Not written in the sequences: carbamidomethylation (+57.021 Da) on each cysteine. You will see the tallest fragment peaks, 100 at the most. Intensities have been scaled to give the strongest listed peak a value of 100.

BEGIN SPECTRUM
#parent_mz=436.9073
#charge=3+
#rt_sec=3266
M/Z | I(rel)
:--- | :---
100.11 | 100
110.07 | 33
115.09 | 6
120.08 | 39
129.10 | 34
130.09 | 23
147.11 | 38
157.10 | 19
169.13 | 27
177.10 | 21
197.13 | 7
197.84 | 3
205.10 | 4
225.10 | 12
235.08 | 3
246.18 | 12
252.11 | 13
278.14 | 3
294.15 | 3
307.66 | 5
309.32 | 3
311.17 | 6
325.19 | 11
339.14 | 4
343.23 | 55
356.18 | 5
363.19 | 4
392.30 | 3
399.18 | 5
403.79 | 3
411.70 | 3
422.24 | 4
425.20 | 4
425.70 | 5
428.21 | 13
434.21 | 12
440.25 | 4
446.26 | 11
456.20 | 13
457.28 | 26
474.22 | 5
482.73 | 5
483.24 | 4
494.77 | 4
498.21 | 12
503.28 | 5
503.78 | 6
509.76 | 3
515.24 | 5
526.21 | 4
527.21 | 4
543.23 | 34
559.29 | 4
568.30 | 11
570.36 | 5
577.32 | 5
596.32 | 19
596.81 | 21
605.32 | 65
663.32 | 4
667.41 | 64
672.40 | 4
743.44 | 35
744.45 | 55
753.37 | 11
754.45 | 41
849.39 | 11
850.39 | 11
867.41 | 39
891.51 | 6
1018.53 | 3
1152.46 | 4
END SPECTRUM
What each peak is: 110.07: imm(H), 120.08: imm(F), 129.10: a2, 130.09: y1-NH3, 147.11: y1, 157.10: b2, 169.13: PV-CO internal, 177.10: GF-CO internal, 197.13: PV internal, 205.10: GF internal, 225.10: HS internal, 246.18: y2, 252.11: NH internal, 278.14: b5 2+, 311.17: NPV internal, 325.19: PIN internal, 339.14: NHS internal, 343.23: y3, 399.18: FNH internal, 422.24: PINP internal, 440.25: y4-NH3, 446.26: y8 2+, 456.20: GFNH internal, 457.28: y4, 494.77: y9-NH3 2+, 503.28: y9 2+, 503.78: y9 2+ M+1, 568.30: y10-NH3 2+, 570.36: y5, 596.32: y11-H2O 2+, 596.81: y11-NH3 2+, 605.32: y11 2+, 667.41: y6, 754.45: y7, 891.51: y8
Ranking: {"VGFNHSPINPVK": "99%"}
Modified residues: none
Precursor neutral mass: 1307.700 Da
Residues whose order the peaks leave open: none

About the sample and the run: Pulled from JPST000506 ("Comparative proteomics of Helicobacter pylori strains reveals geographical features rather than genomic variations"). Conditions of this sample: organism: Helicobacter pylori. Proteins were cut into peptides with trypsin.